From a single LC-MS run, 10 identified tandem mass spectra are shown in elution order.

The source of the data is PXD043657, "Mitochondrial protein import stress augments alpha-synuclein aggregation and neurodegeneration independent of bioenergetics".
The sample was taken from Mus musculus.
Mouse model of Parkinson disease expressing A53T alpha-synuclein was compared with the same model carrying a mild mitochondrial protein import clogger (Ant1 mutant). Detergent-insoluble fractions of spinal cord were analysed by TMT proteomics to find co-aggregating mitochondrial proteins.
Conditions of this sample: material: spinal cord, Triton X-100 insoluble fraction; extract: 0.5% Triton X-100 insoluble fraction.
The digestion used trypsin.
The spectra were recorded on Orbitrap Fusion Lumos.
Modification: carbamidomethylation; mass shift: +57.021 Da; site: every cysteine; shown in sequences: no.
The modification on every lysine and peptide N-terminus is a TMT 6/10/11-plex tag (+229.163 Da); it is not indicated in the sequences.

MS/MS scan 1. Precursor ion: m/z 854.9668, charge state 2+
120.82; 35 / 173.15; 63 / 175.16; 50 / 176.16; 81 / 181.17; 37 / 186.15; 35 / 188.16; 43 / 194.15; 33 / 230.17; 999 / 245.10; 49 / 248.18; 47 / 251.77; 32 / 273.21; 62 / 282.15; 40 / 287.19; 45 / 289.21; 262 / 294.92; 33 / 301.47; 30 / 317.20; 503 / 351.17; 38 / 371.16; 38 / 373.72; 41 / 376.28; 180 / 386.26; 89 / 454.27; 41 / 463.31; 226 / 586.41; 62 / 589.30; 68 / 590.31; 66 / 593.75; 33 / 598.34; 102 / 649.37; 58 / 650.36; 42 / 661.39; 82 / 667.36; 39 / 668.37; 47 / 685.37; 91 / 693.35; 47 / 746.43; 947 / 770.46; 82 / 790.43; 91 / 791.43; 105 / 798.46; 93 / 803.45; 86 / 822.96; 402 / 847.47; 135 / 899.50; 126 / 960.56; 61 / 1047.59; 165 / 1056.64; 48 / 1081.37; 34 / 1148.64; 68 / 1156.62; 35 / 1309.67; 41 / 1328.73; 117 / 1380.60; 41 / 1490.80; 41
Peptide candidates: {"SPM[+15.9949]TSLTPGESK": "99%"}
Error: +4.2 ppm; Order not shown by the fragments: P2-M3, G9-E10
Annotation: intact tag (230.17); internal PM[+15.9949] (245.10); a1 (289.21); b1 (317.20); internal PGES (371.16); y1 (376.28); a2 (386.26); y2 (463.31); b4-CH4SO (598.34); y4 (649.37); b5-CH4SO (685.37); y5 (746.43); b6-CH4SO (798.46); precursor-CH4SO(2+) (822.96); y6 (847.47); b7-CH4SO (899.50); y7 (960.56); y8 (1047.59); y9 (1148.64); y11-CH4SO (1328.73)

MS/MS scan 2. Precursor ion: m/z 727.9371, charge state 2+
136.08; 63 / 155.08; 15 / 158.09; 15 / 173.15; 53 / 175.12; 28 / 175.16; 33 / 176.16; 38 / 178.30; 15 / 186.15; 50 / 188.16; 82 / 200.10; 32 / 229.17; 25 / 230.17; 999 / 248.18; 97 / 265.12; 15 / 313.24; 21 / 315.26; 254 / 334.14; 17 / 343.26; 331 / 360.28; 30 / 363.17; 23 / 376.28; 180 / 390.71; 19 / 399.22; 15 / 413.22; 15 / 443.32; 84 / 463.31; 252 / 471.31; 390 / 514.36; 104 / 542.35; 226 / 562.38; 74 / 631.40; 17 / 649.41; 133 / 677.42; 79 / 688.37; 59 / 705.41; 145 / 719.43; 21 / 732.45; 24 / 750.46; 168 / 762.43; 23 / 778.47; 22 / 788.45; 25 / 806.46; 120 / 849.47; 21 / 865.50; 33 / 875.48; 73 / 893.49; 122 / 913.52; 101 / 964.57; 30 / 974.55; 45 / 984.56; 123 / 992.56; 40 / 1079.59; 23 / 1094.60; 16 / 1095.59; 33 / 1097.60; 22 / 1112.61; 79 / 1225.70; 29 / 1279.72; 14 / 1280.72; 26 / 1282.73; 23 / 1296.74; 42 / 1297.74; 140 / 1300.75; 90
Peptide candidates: {"LQAYTSVSK": "99%"}
Error: +3.4 ppm; Order not shown by the fragments: none
Annotation: imm(Y) (136.08); internal QA (200.10); intact tag (230.17); internal YT (265.12); a1 (315.26); b1 (343.26); internal QAY (363.17); y1 (376.28); a2 (443.32); y2 (463.31); b2 (471.31); a3 (514.36); b3 (542.35); y3 (562.38); y4-H2O (631.40); y4 (649.41); a4 (677.42); b4 (705.41); precursor-NH3(2+) (719.43); y5-H2O (732.45); y5 (750.46); a5 (778.47); b5-H2O (788.45); b5 (806.46); a6 (865.50); b6-H2O (875.48); b6 (893.49); y6 (913.52); a7 (964.57); b7-H2O (974.55); y7 (984.56); b7 (992.56); b8 (1079.59); y8-H2O (1094.60); y8-NH3 (1095.59); y8 (1112.61)

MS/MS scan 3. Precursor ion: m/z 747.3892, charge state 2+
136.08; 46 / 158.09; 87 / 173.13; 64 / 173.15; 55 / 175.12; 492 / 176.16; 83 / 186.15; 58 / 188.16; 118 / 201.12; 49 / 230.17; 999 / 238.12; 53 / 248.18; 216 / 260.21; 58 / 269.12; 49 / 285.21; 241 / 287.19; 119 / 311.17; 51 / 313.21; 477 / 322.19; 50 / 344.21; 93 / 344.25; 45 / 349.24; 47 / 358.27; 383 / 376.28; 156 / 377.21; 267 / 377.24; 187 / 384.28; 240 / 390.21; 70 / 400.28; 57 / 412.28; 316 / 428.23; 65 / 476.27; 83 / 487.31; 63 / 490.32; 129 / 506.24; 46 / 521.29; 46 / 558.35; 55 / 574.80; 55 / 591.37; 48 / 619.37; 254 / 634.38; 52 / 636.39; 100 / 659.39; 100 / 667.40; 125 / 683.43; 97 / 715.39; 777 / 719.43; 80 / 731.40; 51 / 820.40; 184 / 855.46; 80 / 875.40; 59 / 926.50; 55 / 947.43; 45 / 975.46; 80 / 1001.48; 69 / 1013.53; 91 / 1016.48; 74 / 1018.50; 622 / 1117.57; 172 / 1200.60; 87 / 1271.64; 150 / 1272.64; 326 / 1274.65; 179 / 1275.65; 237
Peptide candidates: {"M[+15.9949]VPTGMGASLER": "90%"}
Error: +3.9 ppm; Order not shown by the fragments: P3-T4, M6-E11
Annotation: y1-NH3 (158.09); y1 (175.12); intact tag (230.17); b1 (377.21); b2-CH4SO (412.28); b2 (476.27); b5-CH4SO (667.40); precursor-CH4SO(2+) (715.39); b5 (731.40); y8 (820.40); b7-CH4SO (855.46); b8-CH4SO (926.50); y10-NH3 (1001.48); b9-CH4SO (1013.53); y10 (1018.50); y11 (1117.57)

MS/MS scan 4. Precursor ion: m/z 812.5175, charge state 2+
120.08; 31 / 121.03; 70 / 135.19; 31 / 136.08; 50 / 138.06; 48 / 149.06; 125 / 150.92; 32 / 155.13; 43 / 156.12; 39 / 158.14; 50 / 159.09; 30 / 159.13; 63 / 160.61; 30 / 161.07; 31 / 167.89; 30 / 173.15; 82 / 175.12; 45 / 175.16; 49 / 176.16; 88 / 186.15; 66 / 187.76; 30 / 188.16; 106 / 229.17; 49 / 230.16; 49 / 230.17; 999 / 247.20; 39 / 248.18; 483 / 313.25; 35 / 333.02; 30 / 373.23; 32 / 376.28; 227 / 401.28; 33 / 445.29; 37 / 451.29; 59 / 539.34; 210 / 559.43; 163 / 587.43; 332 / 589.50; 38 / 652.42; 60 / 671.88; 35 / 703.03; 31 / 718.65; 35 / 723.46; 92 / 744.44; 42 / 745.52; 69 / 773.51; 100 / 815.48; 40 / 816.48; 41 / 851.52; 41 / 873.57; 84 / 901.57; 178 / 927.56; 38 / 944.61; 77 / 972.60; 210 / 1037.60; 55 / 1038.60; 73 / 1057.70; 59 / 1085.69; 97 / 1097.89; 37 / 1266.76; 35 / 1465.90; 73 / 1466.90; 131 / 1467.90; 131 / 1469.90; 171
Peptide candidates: {"KWQAIYK": "99%"}
Error: +5.4 ppm; Order not shown by the fragments: none
Annotation: imm(Y) (136.08); imm(W) (159.09); intact tag (230.17); y1 (376.28); y2 (539.34); a1 (559.43); b1 (587.43); y3 (652.42); y4 (723.46); a2 (745.52); b2 (773.51); y5 (851.52); a3 (873.57); b3 (901.57); a4 (944.61); b4 (972.60); y6 (1037.60); a5 (1057.70); b5 (1085.69)

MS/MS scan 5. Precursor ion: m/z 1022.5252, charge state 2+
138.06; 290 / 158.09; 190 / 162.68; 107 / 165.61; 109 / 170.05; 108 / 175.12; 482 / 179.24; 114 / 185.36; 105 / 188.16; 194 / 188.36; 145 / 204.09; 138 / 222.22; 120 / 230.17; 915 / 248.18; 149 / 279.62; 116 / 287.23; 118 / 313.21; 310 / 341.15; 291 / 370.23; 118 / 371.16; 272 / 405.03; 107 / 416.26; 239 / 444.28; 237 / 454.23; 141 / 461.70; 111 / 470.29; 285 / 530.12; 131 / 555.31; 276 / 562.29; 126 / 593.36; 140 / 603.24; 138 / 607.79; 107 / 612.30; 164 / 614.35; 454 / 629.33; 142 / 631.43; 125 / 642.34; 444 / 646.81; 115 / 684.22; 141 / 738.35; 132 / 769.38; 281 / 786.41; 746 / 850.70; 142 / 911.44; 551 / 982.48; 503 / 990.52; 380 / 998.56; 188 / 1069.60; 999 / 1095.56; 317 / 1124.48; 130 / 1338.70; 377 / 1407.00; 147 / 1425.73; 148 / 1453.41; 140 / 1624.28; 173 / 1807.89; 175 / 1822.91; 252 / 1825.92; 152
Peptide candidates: {"M[+15.9949]GQGSPGDALVPSGEQLR": "90%"}
Error: +4.9 ppm; Order not shown by the fragments: M1-Q3, P6-D8, L10-V11, P12-E15, Q16-L17
Annotation: y1-NH3 (158.09); y1 (175.12); intact tag (230.17); internal PGDA (341.15); b2-CH4SO (370.23); internal PSGE (371.16); y3 (416.26); internal PGDAL (454.23); b4-CH4SO (555.31); b3 (562.29); internal PSGEQL (612.30); b5-CH4SO (642.34); y7-NH3 (769.38); y7 (786.41); b8-CH4SO (911.44); b9-CH4SO (982.48); precursor-CH4SO(2+) (990.52); y9 (998.56); y10 (1069.60); b10-CH4SO (1095.56); y13 (1338.70); y14 (1425.73)

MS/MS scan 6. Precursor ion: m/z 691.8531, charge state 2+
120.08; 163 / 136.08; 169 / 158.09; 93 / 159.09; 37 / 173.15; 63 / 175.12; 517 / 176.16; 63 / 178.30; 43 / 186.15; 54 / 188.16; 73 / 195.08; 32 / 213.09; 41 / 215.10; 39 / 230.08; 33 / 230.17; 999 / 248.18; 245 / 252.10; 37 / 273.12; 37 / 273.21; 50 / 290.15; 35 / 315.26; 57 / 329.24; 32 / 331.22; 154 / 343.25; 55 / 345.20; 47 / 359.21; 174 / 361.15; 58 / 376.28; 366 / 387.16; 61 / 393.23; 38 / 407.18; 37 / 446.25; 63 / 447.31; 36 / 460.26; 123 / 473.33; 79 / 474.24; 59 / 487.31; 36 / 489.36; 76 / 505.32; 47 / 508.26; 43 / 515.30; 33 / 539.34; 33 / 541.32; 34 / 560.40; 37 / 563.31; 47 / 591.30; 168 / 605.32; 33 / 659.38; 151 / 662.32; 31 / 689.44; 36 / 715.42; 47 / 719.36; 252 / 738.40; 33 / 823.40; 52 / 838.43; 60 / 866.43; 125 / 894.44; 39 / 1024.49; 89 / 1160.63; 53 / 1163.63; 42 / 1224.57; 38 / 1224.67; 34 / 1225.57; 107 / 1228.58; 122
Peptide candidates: {"ETMQFLNDR": "99%"}
Error: +3.9 ppm; Order not shown by the fragments: L6-N7
Annotation: imm(F) (120.08); y1-NH3 (158.09); y1 (175.12); intact tag (230.17); y2-NH3 (273.12); y2 (290.15); a1 (331.22); b1 (359.21); internal TMQ (361.15); y3-NH3 (387.16); internal MQF (407.18); b2 (460.26); a3 (563.31); b3 (591.30); b4 (719.36); a5 (838.43); b5 (866.43); y8 (1024.49)

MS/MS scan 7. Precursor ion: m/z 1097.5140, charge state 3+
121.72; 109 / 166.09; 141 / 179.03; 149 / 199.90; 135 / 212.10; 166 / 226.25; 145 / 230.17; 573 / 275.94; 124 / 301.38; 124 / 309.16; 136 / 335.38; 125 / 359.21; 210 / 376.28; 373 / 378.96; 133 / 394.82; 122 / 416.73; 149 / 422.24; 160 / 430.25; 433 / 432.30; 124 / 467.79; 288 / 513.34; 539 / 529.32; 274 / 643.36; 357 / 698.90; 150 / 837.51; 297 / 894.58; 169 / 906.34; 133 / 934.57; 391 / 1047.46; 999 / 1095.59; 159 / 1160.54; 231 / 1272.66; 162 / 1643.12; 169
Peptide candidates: {"EAVNECDIAETCTGDSSQCPPNLHK": "90%"}
Error: +4.4 ppm; Order not shown by the fragments: E5-D7, A9-C19, P21-L23
Annotation: internal PN (212.10); intact tag (230.17); internal PPN (309.16); b1 (359.21); y1 (376.28); internal PPNL (422.24); b2 (430.25); y6(2+) (467.79); y2 (513.34); b3 (529.32); b4 (643.36); y5 (837.51); y6 (934.57); b7 (1047.46); b8 (1160.54)

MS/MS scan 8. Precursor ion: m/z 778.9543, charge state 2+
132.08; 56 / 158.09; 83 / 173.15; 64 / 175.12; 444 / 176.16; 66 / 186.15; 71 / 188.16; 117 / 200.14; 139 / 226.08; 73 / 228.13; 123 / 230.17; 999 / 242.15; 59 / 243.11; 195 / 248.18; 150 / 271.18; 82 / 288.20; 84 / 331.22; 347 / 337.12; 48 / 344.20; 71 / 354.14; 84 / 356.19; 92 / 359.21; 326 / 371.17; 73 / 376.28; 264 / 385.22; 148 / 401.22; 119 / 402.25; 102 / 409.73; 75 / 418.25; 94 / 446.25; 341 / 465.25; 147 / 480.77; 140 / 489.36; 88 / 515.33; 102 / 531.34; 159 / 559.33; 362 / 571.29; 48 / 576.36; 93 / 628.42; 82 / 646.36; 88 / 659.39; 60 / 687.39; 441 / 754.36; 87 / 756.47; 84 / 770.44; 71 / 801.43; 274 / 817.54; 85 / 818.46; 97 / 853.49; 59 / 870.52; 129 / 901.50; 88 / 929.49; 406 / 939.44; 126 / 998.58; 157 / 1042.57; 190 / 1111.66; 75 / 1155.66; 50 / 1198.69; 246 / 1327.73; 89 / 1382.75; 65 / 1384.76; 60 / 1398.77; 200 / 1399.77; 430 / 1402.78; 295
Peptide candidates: {"ESLQNQLINIR": "99%"}
Error: +3.6 ppm; Order not shown by the fragments: none
Annotation: y1-NH3 (158.09); y1 (175.12); internal IN-CO (200.14); internal IN (228.13); intact tag (230.17); internal LQ (242.15); internal QN (243.11); y2-NH3 (271.18); y2 (288.20); a1 (331.22); internal LQN (356.19); b1 (359.21); internal QNQ (371.17); y3-NH3 (385.22); y3 (402.25); a2 (418.25); b2 (446.25); y4 (515.33); a3 (531.34); b3 (559.33); y5 (628.42); a4 (659.39); b4 (687.39); y6 (756.47); precursor-NH3(2+) (770.44); b5 (801.43); y7-NH3 (853.49); y7 (870.52); a6 (901.50); b6 (929.49); y8 (998.58); b7 (1042.57); y9 (1111.66); b8 (1155.66); y10 (1198.69)

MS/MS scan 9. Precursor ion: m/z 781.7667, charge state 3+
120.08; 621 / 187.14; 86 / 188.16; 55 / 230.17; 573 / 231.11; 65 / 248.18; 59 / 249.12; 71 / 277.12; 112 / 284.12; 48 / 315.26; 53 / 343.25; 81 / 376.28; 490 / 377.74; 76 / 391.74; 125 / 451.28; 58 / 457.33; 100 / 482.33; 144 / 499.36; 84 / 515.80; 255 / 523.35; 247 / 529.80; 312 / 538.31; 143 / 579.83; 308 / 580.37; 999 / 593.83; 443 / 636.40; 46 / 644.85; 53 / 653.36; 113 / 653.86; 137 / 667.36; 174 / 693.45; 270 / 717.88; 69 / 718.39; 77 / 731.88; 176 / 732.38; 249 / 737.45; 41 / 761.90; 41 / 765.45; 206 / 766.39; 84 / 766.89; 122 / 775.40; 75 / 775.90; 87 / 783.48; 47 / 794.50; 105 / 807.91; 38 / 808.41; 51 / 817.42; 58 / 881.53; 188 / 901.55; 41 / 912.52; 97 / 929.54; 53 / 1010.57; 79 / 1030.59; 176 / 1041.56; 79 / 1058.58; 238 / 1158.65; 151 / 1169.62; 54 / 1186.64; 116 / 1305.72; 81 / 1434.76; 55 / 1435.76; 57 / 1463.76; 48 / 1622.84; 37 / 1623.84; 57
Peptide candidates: {"IRPGEFEQFESTIGFK": "99%"}
Error: +4.5 ppm; Order not shown by the fragments: P3-E5
Annotation: imm(F) (120.08); intact tag (230.17); internal EF-CO (249.12); internal EF (277.12); internal PGE (284.12); a1 (315.26); b1 (343.25); y1 (376.28); b5(2+) (391.74); b2-NH3 (482.33); b2 (499.36); y2 (523.35); b7(2+) (529.80); y3 (580.37); b8(2+) (593.83); b4-NH3 (636.40); b9(2+) (667.36); y4 (693.45); b10(2+) (731.88); b10(2+) 13C (732.38); b5-NH3 (765.45); b11-H2O(2+) (766.39); b11-H2O(2+) 13C (766.89); b11(2+) (775.40); b11(2+) 13C (775.90); y5 (794.50); y6 (881.53); a6 (901.55); b6-NH3 (912.52); b6 (929.54); y7 (1010.57); a7 (1030.59); b7-NH3 (1041.56); b7 (1058.58); a8 (1158.65); b8-NH3 (1169.62); b8 (1186.64)

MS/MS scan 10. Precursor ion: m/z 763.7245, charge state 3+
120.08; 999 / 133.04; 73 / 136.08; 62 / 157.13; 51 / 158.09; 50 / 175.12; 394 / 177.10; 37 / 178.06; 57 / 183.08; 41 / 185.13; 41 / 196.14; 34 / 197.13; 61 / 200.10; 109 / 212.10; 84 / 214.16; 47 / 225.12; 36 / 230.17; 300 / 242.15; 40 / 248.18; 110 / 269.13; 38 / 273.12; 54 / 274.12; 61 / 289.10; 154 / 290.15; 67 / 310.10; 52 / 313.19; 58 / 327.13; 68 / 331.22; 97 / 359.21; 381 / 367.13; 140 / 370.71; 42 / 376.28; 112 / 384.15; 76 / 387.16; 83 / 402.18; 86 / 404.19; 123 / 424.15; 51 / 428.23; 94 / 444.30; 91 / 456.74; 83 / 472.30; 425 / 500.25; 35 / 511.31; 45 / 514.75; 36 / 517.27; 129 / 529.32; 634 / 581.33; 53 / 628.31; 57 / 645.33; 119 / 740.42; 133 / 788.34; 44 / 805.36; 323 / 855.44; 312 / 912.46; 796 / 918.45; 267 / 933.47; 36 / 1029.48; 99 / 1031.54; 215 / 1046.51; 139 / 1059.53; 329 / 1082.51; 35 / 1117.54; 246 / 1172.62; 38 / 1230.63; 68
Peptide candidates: {"EIGPNDGFLAQLCQLNDR": "99%"}
Error: +4.1 ppm; Order not shown by the fragments: P4-N5
Annotation: imm(F) (120.08); imm(C(cam)) (133.04); internal LA-CO (157.13); y1-NH3 (158.09); y1 (175.12); internal LA (185.13); internal AQ (200.10); internal PN (212.10); internal QL-CO (214.16); intact tag (230.17); internal QL (242.15); internal GPN (269.13); y2-NH3 (273.12); internal LC (274.12); internal CQ (289.10); y2 (290.15); internal LAQ (313.19); internal PND (327.13); a1 (331.22); b1 (359.21); internal GPND (384.15); y3-NH3 (387.16); internal QLC (402.18); y3 (404.19); a2 (444.30); b2 (472.30); y4-NH3 (500.25); b3-H2O (511.31); y8-H2O(2+) (514.75); y4 (517.27); b3 (529.32); y5-NH3 (628.31); y5 (645.33); b5 (740.42); y6-NH3 (788.34); y6 (805.36); b6 (855.44); b7 (912.46); y7 (918.45); y8-NH3 (1029.48); a8 (1031.54); y8 (1046.51); b8 (1059.53); y9 (1117.54); b9 (1172.62); y10 (1230.63)